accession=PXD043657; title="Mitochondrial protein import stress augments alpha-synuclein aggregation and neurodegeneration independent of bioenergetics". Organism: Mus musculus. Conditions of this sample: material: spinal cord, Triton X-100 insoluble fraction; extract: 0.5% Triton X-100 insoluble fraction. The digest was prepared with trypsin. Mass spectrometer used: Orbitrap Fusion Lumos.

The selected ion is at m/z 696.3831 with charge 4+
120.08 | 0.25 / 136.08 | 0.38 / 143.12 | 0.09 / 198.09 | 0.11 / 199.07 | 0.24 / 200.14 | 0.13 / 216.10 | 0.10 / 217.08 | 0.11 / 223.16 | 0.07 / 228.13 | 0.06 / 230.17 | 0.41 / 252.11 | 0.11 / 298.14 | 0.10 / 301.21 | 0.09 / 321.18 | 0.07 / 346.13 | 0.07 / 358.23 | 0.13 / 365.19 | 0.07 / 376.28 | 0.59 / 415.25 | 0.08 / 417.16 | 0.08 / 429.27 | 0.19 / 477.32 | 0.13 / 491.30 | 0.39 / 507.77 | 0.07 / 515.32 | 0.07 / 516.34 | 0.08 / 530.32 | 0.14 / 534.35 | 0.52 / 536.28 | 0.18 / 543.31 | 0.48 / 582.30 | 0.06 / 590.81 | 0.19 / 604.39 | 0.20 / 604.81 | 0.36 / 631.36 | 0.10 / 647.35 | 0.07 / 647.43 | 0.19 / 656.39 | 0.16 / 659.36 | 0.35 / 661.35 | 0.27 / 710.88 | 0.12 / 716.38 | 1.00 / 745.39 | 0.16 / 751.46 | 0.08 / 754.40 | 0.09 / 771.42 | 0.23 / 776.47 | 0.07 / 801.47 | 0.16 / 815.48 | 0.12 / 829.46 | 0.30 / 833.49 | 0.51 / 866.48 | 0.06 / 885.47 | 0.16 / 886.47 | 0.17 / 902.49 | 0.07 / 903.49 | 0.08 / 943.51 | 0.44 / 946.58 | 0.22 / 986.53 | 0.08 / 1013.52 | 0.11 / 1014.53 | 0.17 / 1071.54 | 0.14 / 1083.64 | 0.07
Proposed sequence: (+229.16)-AQTEGINISEEALNHLGEIGTK(+229.16)
How sure: 99%
Chemical formula: C114[13C]8H202N30[15N]2O41; Theoretical neutral mass: 2781.4914 Da; Mass error: +4.3 ppm; Intensity explained: 54%; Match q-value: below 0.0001; Taxon: Mus musculus; Precursor neutral mass: 2781.503 Da
Explained peaks:
376.28 → y(1)
477.32 → y(2)
534.35 → y(3)
647.43 → y(4)
776.47 → y(5)
833.49 → y(6)
946.58 → y(7)
1083.64 → y(8)
301.21 → b(1)
429.27 → b(2)
530.32 → b(3)
659.36 → b(4)
716.38 → b(5)
829.46 → b(6)
943.51 → b(7)
516.34 → y(3)-H2O
815.48 → y(6)-H2O
631.36 → a(4)
801.47 → a(6)
199.07 → int SE-H2O
200.14 → int IN-CO
217.08 → int SE
228.13 → int IN
252.11 → int NH
346.13 → int SEE
365.19 → int LNH
417.16 → int SEEA
230.17 → whole tag
Probably co-isolated: (+229.16)-FVHSENQHLVSPEALDFLDK(+229.16)/4 at m/z 696.63, with y(2) 491.30, y(3) 604.39, y(4) 751.46, y(5) 866.48, b(7) 1071.54